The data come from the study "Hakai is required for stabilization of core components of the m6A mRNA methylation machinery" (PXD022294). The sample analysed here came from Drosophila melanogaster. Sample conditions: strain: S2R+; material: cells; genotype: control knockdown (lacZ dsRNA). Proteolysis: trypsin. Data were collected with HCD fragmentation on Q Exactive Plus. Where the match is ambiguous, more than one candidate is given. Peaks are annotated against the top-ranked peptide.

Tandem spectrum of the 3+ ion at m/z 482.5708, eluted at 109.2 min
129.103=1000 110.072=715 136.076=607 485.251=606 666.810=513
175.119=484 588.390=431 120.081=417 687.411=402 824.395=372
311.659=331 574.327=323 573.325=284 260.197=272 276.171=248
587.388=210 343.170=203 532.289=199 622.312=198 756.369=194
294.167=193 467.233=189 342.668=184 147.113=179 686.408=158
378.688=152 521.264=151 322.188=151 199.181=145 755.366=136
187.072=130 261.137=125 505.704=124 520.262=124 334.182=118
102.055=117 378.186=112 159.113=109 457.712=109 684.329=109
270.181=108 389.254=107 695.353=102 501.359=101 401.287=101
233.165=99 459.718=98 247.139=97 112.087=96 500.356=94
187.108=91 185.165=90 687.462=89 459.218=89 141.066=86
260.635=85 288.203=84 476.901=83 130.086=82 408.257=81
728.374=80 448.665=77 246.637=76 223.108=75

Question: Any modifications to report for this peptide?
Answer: None.

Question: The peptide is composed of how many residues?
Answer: It contains 10 residues.

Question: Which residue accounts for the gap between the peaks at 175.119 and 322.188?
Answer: gap=147.069; residue=phenylalanine (F); residue mass=147.068

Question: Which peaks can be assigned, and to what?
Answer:
175.119  y1
322.188  y2
485.251  y3
622.312  y4
311.659  y4++
457.712  y6++
666.810  y9++
532.289  b4
695.353  b5
824.395  b6
233.165  a2
102.055  imm. E
110.072  imm. H
112.087  imm. R-NH3
120.081  imm. F
136.076  imm. Y

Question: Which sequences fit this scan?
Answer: IFRDYEHYFR (very high)

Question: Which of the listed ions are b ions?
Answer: b4, b5 and b6.

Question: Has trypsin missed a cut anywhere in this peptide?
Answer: The sequence shows 1: after R3.

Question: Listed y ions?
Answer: y1, y2, y3, y4, y6 and y9.